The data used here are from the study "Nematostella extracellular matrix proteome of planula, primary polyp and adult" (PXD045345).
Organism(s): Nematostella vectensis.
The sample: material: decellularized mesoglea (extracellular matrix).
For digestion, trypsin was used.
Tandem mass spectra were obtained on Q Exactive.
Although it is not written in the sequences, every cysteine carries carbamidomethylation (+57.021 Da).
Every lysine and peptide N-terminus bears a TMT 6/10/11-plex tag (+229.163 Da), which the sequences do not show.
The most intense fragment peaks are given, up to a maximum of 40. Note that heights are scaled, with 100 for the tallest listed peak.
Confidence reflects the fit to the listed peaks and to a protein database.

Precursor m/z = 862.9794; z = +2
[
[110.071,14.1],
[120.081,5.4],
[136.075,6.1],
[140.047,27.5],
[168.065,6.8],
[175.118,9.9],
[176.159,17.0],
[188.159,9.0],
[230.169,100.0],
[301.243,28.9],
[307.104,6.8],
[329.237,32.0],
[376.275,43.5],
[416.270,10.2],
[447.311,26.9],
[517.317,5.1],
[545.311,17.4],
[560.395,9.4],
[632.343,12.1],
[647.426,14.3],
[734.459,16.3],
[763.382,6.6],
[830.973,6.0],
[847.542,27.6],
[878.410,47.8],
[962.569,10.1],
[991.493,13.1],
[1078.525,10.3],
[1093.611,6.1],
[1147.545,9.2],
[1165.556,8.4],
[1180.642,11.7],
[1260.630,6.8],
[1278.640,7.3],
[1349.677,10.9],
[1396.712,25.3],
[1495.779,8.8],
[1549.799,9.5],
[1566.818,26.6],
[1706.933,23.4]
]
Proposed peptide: VSESMDLSSLAK - almost certain
Modified residues: only the fixed ones
Chemical formula: C68[13C]8H131N15[15N]2O25S
Calculated mass: 1723.9432 Da
Matched intensity: 75%
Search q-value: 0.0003
Neutral mass: 1723.944 Da
Identified fragments: 230.169: tag ion, 878.410: b_6, 376.275: y_1, 329.237: b_1, 301.243: a_1, 847.542: y_6, 447.311: y_2, 1396.712: y_11, 545.311: b_3, 734.459: y_5, 647.426: y_4, 991.493: b_7, 632.343: b_4, 1180.642: y_9, 1349.677: b_11, 1078.525: b_8, 416.270: b_2, 962.569: y_7, 560.395: y_3, 1147.545: b_9-18, 1165.556: b_9, 1278.640: b_10, 1260.630: b_10-18, 763.382: b_5, 1093.611: y_8, 517.317: a_3